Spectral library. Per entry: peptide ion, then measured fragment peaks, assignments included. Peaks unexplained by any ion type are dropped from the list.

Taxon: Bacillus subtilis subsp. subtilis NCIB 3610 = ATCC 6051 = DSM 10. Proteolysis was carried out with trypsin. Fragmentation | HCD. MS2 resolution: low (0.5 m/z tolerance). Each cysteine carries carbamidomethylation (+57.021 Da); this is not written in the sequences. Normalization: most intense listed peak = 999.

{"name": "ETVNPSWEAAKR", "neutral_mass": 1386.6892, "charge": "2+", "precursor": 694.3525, "msms": [[213.08,342,"b2-H2O+"],[231.10,160,"b2+"],[302.16,156,"a3+"],[312.17,235,"b3-H2O+"],[357.19,342,"y3-NH3+"],[374.21,127,"y3+"],[445.21,187,"y4+"],[472.94,358,"y8++"],[529.76,172,"y9++"],[574.21,139,"y5+"],[579.26,999,"y10++"],[760.29,184,"y6+"],[847.32,243,"y7+"],[944.40,941,"y8+"],[945.42,326,"y8+ isotope"],[1058.54,327,"y9+"],[1157.71,111,"y10+"]]}
Match probability: 0.99

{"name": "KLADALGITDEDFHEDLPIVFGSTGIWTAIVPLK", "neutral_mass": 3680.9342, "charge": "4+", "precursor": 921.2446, "msms": [[260.20,72,"y2+"],[357.23,872,"y3+"],[358.24,153,"y3+ isotope"],[428.28,61,"b4+"],[456.22,297,"y4+"],[457.16,93,"y4+ isotope"],[569.54,116,"y5+"],[612.24,85,"b6+"],[640.38,142,"y6+"],[661.21,60,"b18+++"],[723.56,52,"y7-H2O+"],[731.94,104,"b20+++"],[741.31,184,"y7+"],[782.39,81,"b8+"],[885.87,196,"b16++"],[927.47,292,"y8+"],[942.79,863,"b17++"],[991.06,115,"b18++"],[1040.60,68,"y9+"],[1047.42,277,"b19++"],[1097.52,999,"y10+"],[1170.84,126,"b21++"],[1198.84,90,"y11+ or b22++"]]}
Match probability: 0.99

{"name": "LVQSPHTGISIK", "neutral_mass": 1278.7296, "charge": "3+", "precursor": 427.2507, "msms": [[213.23,544,"b2+"],[260.18,256,"y2+"],[347.23,323,"y3+"],[378.36,891,"y7++"],[382.68,260,"b7++"],[417.82,326,"y8-H2O++"],[418.52,250,"y8-NH3++"],[470.39,374,"y9++"],[534.41,668,"y10++"],[574.99,348,"y11-H2O++"],[583.71,334,"y11++"],[618.37,614,"y6+"],[755.31,433,"y7+"],[852.44,999,"y8+"],[853.42,377,"y8+ isotope"],[939.43,377,"y9+"]]}
Match probability: 0.99

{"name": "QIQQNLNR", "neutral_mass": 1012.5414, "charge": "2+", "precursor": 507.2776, "msms": [[214.17,295,"a2+"],[224.15,108,"b2-H2O+"],[242.11,94,"b2+"],[289.11,190,"y2+"],[352.21,68,"b3-H2O+"],[353.18,171,"b3-NH3+"],[354.12,54,"b3-NH3+ isotope"],[370.17,63,"b3+"],[402.17,120,"y3+"],[498.48,999,"prec-H2O++"],[516.24,250,"y4+"],[517.21,49,"y4+ isotope"],[627.21,86,"y5-NH3+"],[644.24,328,"y5+"],[645.19,67,"y5+ isotope"],[755.33,115,"y6-NH3+"],[772.40,488,"y6+"],[773.30,148,"y6+ isotope"],[885.40,37,"y7+"]]}
Match probability: 0.99